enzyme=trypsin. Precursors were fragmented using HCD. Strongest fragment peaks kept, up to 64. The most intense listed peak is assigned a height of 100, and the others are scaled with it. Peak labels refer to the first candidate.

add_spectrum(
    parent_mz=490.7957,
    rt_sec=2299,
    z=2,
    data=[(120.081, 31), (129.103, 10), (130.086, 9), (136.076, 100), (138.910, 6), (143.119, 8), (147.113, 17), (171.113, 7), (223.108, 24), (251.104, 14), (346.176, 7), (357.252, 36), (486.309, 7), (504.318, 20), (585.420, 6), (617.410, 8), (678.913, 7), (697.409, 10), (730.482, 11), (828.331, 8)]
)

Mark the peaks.
| m/z | ion |
|---|---|
| 147.113 | y1 |
| 357.252 | y3 |
| 504.318 | y4 |
| 617.410 | y5 |
| 730.482 | y6 |
| 251.104 | b2 |
| 129.103 | y1-H2O |
| 130.086 | y1-NH3 |
| 486.309 | y4-H2O |
| 346.176 | b3-H2O |
| 223.108 | a2 |
| 120.081 | imm F |
| 136.076 | imm Y |

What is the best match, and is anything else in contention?
YSLLFPLK (very strong)

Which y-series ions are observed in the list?
y1, y3, y4, y5 and y6.